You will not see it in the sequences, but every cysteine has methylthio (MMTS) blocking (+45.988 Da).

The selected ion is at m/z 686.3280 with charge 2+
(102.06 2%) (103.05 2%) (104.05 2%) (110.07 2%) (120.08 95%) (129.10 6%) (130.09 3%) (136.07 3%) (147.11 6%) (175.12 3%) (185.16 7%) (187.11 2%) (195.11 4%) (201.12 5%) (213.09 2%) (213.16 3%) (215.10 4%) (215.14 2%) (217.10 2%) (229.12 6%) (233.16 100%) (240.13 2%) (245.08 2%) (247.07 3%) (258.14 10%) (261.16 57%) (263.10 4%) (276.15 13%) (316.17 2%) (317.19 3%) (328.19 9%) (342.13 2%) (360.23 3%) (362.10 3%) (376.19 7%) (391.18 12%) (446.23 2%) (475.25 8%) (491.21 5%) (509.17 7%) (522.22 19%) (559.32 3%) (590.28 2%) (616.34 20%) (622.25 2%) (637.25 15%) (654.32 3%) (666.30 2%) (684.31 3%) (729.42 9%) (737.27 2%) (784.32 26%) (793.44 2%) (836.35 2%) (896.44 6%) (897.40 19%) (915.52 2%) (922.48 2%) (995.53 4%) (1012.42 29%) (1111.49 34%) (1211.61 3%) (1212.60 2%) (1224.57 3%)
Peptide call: FLVDIFDMDEK, 99%
Molecular formula: C63H94N12O20S; Theoretical neutral mass: 1370.6428 Da; Mass error: -1.0 ppm; Backbone bonds with an ion: 10 of 10; Source protein: Low-affinity Fe(2+) transport protein (FET4, P40988); Protein positions: 306-316; Species: Saccharomyces cerevisiae
What each peak is: 102.06: immonium E, 104.05: immonium M, 120.08: immonium F, 129.10: y1-H2O+, 130.09: y1-NH3+, 147.11: y1+, 185.16: LV-CO internal, 187.11: VD-CO internal, 201.12: DI-CO internal, 213.16: LV internal, 215.10: VD internal, 229.12: DI internal, 233.16: a2+, 245.08: DE internal, 247.07: DM internal, 258.14: y2-H2O+, 261.16: b2+, 263.10: FD internal, 276.15: y2+, 328.19: LVD internal, 360.23: b3+, 362.10: DMD internal, 376.19: DIF internal, 391.18: y3+, 475.25: b4+, 491.21: DIFD internal, 509.17: FDMD internal, 522.22: y4+, 637.25: y5+, 784.32: y6+, 897.40: y7+, 1012.42: y8+, 1111.49: y9+, 1224.57: y10+

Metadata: The sample comes from Saccharomyces cerevisiae. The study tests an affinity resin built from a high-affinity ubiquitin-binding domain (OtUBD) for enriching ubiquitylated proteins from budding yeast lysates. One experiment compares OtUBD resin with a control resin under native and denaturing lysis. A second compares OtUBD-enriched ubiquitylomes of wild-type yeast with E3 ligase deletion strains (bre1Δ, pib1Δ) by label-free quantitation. Conditions of this sample: material: whole cell lysate, affinity pulldown eluate; medium: YPD; time: mid-exponential phase. Cleavage enzyme: trypsin. The mass spectrometer was Q Exactive.